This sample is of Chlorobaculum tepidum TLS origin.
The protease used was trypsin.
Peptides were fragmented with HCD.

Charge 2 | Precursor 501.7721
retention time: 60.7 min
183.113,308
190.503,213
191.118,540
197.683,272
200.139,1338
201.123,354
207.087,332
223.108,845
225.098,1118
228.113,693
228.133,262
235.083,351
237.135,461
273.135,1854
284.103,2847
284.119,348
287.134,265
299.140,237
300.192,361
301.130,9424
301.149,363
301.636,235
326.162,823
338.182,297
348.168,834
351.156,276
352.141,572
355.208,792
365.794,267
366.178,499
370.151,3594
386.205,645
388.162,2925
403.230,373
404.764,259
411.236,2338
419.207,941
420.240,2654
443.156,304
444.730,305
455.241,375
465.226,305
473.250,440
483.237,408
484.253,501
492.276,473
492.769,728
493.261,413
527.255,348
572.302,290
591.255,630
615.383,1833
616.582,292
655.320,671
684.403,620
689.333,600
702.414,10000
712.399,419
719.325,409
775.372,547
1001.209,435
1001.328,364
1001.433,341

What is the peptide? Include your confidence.
YHSLVVER
Estimated confidence: 99%

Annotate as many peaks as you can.
internal SL-18 at 183.113, internal SL at 201.123, internal HS-18 at 207.087, internal HS at 225.098, a2 at 273.135, y2-17 at 287.134, internal SLV at 300.192, b2 at 301.130, internal HSL at 338.182, b3-18 at 370.151, y3-17 at 386.205, b3 at 388.162, y3 at 403.230, y7-18^2 at 411.236, y7^2 at 420.240, b4-18 at 483.237, precursor-18^2 at 492.769, precursor-17^2 at 493.261, y5 at 615.383, y6-18 at 684.403, y6 at 702.414